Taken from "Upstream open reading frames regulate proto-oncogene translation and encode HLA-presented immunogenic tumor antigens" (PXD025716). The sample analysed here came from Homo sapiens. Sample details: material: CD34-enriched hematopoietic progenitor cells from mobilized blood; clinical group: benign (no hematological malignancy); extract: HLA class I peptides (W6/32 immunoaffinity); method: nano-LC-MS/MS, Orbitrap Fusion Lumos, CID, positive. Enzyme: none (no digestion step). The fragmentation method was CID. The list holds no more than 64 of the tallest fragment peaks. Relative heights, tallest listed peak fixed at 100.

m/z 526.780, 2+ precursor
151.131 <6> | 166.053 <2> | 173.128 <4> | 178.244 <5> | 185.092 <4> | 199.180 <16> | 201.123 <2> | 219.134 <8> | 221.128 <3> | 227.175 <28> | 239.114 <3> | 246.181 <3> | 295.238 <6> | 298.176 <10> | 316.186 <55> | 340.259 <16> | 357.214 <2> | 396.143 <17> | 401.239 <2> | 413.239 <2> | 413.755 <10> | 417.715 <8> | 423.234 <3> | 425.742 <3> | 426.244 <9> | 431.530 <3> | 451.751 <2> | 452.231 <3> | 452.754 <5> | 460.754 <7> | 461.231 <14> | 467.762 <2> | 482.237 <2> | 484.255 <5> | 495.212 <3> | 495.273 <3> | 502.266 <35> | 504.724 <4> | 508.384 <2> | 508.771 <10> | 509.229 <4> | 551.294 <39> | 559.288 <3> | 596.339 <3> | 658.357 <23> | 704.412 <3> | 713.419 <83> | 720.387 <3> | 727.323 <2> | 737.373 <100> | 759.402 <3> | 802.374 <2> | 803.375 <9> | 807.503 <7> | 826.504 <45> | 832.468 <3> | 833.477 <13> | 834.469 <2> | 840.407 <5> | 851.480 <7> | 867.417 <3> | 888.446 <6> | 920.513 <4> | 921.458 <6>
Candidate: THALQWPSL
How sure: 0.99
PTMs: none
Monoisotopic mass: 1051.5451 Da
Matched intensity: 42%
Bonds covered: 6 of 8
Source protein: Histone-binding protein RBBP7 (RBBP7, Q16576)
Protein positions: 36-44
Precursor neutral mass: 1051.545 Da
Fragment assignments: b(6) at 737.373 | y(3) at 316.186 | b(5) at 551.294 | y(4) at 502.266 | b(8)++ at 461.231 | y(3)-H2O at 298.176 | b(7)++ at 417.715 | y(2) at 219.134 | b(8) at 921.458 | y(4)-H2O at 484.255 | int. PS at 185.092 | b(8)-H2O++ at 452.231 | b(4) at 423.234 | b(2) at 239.114 | y(2)-H2O at 201.123
Apparently also in the isolation window: IIIPEIQKV, 2+, precursor 526.84. Ions: b(2) at 227.175 | y(2) at 246.181 | b(3) at 340.259 | y(6) at 713.419 | b(7) at 807.503 | y(7) at 826.504